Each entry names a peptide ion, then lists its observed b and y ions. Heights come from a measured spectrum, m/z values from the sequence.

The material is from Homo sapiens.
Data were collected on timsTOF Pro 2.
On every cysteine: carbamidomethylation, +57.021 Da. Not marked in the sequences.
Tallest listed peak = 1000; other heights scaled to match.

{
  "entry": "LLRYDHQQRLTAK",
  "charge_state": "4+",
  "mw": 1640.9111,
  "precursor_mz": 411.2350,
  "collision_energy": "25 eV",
  "msms": [[218.150,223,"y2"],[319.198,367,"y3"],[331.187,348,"b5 2+"],[358.724,445,"y6 2+"],[383.277,376,"b3"],[399.716,570,"b6 2+"],[422.754,549,"y7 2+"],[432.282,285,"y4"],[491.283,611,"y8 2+"],[527.775,417,"b8 2+"],[546.340,223,"b4"],[548.797,223,"y9 2+"],[588.383,163,"y5"],[605.826,31,"b9 2+"],[630.328,392,"y10 2+"],[661.367,1000,"b5"],[662.368,407,"b10 2+"],[712.891,329,"b11 2+"],[716.441,182,"y6"],[748.410,194,"b12 2+"],[798.426,674,"b6"],[844.500,508,"y7"]]
}

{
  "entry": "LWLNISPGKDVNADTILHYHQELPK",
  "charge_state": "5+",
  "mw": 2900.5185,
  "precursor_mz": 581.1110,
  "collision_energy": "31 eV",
  "msms": [[244.166,756,"y2"],[413.255,815,"b3"],[527.298,655,"b4"],[582.812,319,"y9 2+"],[612.343,697,"b11 2+"],[640.382,580,"b5"],[689.878,866,"y11 2+"],[727.414,891,"b6"],[747.391,193,"y12 2+"],[751.410,160,"y6"],[762.396,933,"b14 2+"],[782.910,924,"y13 2+"],[889.465,1000,"y15 2+"],[914.473,437,"y7"],[946.979,849,"y16 2+"],[1051.532,420,"y8"],[1124.610,529,"b10"],[1164.616,664,"y9"]]
}

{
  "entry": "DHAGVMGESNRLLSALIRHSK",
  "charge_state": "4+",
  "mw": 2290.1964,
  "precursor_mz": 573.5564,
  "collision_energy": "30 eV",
  "msms": [[253.093,744,"b2"],[324.130,437,"b3"],[381.152,452,"b4"],[480.220,352,"b5"],[512.817,372,"y9 2+"],[527.305,241,"y4"],[611.261,412,"b6"],[634.296,533,"b12 2+"],[640.389,869,"y5"],[668.282,302,"b7"],[690.838,498,"b13 2+"],[704.431,281,"y12 2+"],[734.354,528,"b14 2+"],[747.947,608,"y13 2+"],[753.473,382,"y6"],[769.873,292,"b15 2+"],[797.325,447,"b8"],[824.510,241,"y7"],[840.979,1000,"y15 2+"],[906.499,975,"y16 2+"],[911.542,548,"y8"],[956.033,613,"y17 2+"],[1020.063,849,"y19 2+"],[1088.592,226,"y20 2+"],[1267.585,206,"b12"]]
}

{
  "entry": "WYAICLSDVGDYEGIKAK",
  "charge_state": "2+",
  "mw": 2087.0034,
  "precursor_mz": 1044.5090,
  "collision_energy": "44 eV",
  "msms": [[346.245,739,"y3"],[350.150,832,"b2"],[421.187,1000,"b3"],[516.350,882,"y5"],[645.393,933,"y6"],[694.302,639,"b5"],[808.456,471,"y7"],[894.418,101,"b7"],[980.505,571,"y9"],[1108.513,597,"b9"],[1194.600,437,"y11"]]
}

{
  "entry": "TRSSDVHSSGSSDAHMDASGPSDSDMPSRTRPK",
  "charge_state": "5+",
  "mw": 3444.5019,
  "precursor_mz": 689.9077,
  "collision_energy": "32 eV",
  "msms": [[392.191,1000,"b7 2+"],[435.707,506,"b8 2+"],[486.774,363,"y8 2+"],[507.734,519,"b10 2+"],[547.247,482,"b5"],[646.315,375,"b6"],[652.279,335,"b13 2+"],[687.798,506,"b14 2+"],[737.359,494,"y13 2+"],[756.327,384,"b15 2+"],[765.870,416,"y14 2+"],[967.938,294,"y18 2+"]]
}

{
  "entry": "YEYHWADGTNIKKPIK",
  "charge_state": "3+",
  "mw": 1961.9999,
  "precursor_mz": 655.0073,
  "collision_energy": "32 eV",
  "msms": [[293.113,905,"b2"],[357.250,745,"y3"],[390.161,482,"b5 2+"],[420.787,1000,"y7 2+"],[485.345,489,"y4"],[499.821,628,"y9 2+"],[557.335,949,"y10 2+"],[592.854,825,"y11 2+"],[593.235,679,"b4"],[613.440,591,"y5"],[685.893,795,"y12 2+"],[835.954,336,"y14 2+"],[840.567,584,"y7"],[850.352,175,"b6"],[852.412,518,"b14 2+"],[965.379,387,"b7"],[1022.400,555,"b8"],[1113.663,577,"y10"]]
}

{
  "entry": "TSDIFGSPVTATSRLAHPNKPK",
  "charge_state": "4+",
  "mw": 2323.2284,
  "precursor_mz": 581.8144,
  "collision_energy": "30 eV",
  "msms": [[304.114,594,"b3"],[417.198,262,"b4"],[583.356,275,"y5"],[621.288,1000,"b6"],[660.381,681,"y12 2+"],[710.905,544,"y13 2+"],[760.439,231,"y14 2+"],[808.965,706,"y15 2+"],[880.992,862,"y17 2+"],[954.526,737,"y18 2+"]]
}

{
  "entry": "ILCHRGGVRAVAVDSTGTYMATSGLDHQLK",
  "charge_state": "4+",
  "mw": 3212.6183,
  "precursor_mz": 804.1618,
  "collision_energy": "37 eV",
  "msms": [[263.161,797,"y4 2+"],[377.216,519,"y6 2+"],[449.243,502,"y8 2+"],[499.767,1000,"y9 2+"],[525.314,246,"y4"],[600.806,48,"y11 2+"],[640.341,759,"y5"],[695.398,647,"b13 2+"],[752.912,502,"b14 2+"],[753.425,374,"y6"],[761.372,96,"y14 2+"],[796.428,513,"b15 2+"],[810.447,754,"y7"],[875.462,433,"b17 2+"],[897.479,572,"y8"],[925.986,786,"b18 2+"],[962.459,257,"y18 2+"],[998.527,872,"y9"],[1007.518,519,"b19 2+"],[1069.564,59,"y10"],[1073.038,358,"b20 2+"],[1108.557,513,"b21 2+"],[1159.081,337,"b22 2+"],[1200.604,417,"y11"],[1202.597,422,"b23 2+"]]
}

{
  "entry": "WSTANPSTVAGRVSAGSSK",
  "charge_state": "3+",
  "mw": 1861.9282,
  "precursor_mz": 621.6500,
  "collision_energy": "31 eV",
  "msms": [[274.119,812,"b2"],[378.198,716,"y4"],[509.786,471,"y11 2+"],[536.267,317,"y6"],[603.826,707,"y13 2+"],[614.807,635,"b12 2+"],[635.336,409,"y7"],[652.352,1000,"y14 2+"],[709.373,812,"y15 2+"],[744.331,394,"b7"],[744.892,529,"y16 2+"],[795.416,918,"y17 2+"],[838.932,745,"y18 2+"],[845.379,293,"b8"],[848.458,601,"y9"],[858.919,332,"b18 2+"],[919.496,236,"y10"],[1018.564,336,"y11"],[1303.696,284,"y14"]]
}

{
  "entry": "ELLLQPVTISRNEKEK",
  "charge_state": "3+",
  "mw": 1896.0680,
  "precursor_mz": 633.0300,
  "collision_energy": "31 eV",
  "msms": [[243.134,104,"b2"],[356.218,183,"b3"],[404.250,101,"y3"],[469.302,68,"b4"],[502.280,151,"y8 2+"],[533.293,92,"y4"],[552.804,127,"y9 2+"],[597.361,147,"b5"],[602.338,196,"y10 2+"],[647.336,80,"y5"],[650.865,1000,"y11 2+"],[714.894,436,"y12 2+"],[771.436,303,"y13 2+"],[803.437,98,"y6"],[827.978,218,"y14 2+"],[884.520,96,"y15 2+"],[890.469,105,"y7"],[1003.553,124,"y8"],[1104.601,58,"y9"],[1203.669,77,"y10"],[1300.722,43,"y11"]]
}

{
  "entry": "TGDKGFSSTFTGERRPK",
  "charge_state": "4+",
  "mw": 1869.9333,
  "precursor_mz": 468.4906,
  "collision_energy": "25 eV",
  "msms": [[278.688,795,"y4 2+"],[400.267,404,"y3"],[422.243,461,"y7 2+"],[459.220,756,"b5"],[495.778,1000,"y8 2+"],[546.301,981,"y9 2+"],[556.368,628,"y4"],[565.262,615,"b11 2+"],[589.817,968,"y10 2+"],[606.288,539,"b6"],[633.333,942,"y11 2+"],[693.320,455,"b7"],[706.868,506,"y12 2+"],[735.378,397,"y13 2+"],[780.352,289,"b8"]]
}

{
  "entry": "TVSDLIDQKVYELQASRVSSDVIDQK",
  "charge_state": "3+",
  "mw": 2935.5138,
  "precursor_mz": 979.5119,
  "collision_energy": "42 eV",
  "msms": [[275.171,757,"y2"],[503.282,813,"y4"],[516.266,691,"b5"],[602.351,93,"y5"],[717.378,1000,"y6"],[919.468,953,"y16 2+"],[969.002,860,"y17 2+"],[974.013,729,"b17 2+"],[1000.531,822,"b9"],[1097.079,860,"y19 2+"],[1168.092,355,"b21 2+"],[1217.627,869,"b22 2+"],[1331.682,383,"b24 2+"]]
}